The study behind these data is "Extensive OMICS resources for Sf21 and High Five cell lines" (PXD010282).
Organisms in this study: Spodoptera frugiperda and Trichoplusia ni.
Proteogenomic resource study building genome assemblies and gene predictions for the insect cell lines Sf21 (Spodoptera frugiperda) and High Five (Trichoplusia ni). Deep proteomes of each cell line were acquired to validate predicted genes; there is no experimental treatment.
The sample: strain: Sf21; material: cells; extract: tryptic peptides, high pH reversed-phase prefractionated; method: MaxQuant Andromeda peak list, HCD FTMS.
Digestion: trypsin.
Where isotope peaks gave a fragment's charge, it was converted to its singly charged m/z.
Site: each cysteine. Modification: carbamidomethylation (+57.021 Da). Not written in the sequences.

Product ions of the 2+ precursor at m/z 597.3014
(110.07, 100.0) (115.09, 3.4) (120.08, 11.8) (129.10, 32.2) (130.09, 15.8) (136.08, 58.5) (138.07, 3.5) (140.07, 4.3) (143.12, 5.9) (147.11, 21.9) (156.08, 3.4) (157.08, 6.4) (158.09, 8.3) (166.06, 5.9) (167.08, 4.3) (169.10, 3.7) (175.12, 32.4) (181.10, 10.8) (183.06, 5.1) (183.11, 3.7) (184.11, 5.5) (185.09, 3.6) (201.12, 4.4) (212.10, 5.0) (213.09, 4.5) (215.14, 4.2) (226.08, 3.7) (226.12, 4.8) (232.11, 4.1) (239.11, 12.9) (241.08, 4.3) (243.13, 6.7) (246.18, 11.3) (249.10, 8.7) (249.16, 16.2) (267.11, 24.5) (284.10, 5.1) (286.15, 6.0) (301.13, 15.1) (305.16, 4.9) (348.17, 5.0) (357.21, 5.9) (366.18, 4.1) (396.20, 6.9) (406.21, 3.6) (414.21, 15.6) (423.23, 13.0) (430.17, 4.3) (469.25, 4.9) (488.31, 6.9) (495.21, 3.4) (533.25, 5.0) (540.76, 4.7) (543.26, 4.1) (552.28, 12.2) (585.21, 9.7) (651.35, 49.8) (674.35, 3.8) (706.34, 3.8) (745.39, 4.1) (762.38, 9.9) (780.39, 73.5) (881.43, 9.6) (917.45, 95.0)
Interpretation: LYHEVETFR
Estimated confidence: 99%
Also possible: none found
Mods: none | Chemical formula: C55H80N14O16 | Matched intensity: 70% | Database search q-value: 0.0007 | Measured neutral mass: 1192.588 Da
Annotation:
(110.07, 100.0)[imm H] (115.09, 3.4)[unknown] (120.08, 11.8)[imm F] (129.10, 32.2)[unknown] (130.09, 15.8)[unknown] (136.08, 58.5)[imm Y] (138.07, 3.5)[unknown] (140.07, 4.3)[unknown] (143.12, 5.9)[unknown] (147.11, 21.9)[unknown] (156.08, 3.4)[unknown] (157.08, 6.4)[unknown] (158.09, 8.3)[y1-NH3] (166.06, 5.9)[unknown] (167.08, 4.3)[unknown] (169.10, 3.7)[unknown] (175.12, 32.4)[y1] (181.10, 10.8)[unknown] (183.06, 5.1)[unknown] (183.11, 3.7)[unknown] (184.11, 5.5)[unknown] (185.09, 3.6)[unknown] (201.12, 4.4)[unknown] (212.10, 5.0)[unknown] (213.09, 4.5)[unknown] (215.14, 4.2)[unknown] (226.08, 3.7)[unknown] (226.12, 4.8)[unknown] (232.11, 4.1)[unknown] (239.11, 12.9)[int. HE-CO] (241.08, 4.3)[unknown] (243.13, 6.7)[unknown] (246.18, 11.3)[unknown] (249.10, 8.7)[int. HE-H2O] (249.16, 16.2)[a2] (267.11, 24.5)[int. HE] (284.10, 5.1)[unknown] (286.15, 6.0)[unknown] (301.13, 15.1)[int. YH] (305.16, 4.9)[y2-NH3] (348.17, 5.0)[int. HEV-H2O] (357.21, 5.9)[unknown] (366.18, 4.1)[int. HEV] (396.20, 6.9)[b3-H2O] (406.21, 3.6)[y3-NH3] (414.21, 15.6)[b3] (423.23, 13.0)[y3] (430.17, 4.3)[int. YHE] (469.25, 4.9)[unknown] (488.31, 6.9)[unknown] (495.21, 3.4)[unknown] (533.25, 5.0)[unknown] (540.76, 4.7)[y8 2+] (543.26, 4.1)[b4] (552.28, 12.2)[y4] (585.21, 9.7)[unknown] (651.35, 49.8)[y5] (674.35, 3.8)[unknown] (706.34, 3.8)[unknown] (745.39, 4.1)[unknown] (762.38, 9.9)[y6-H2O] (780.39, 73.5)[y6] (881.43, 9.6)[unknown] (917.45, 95.0)[y7]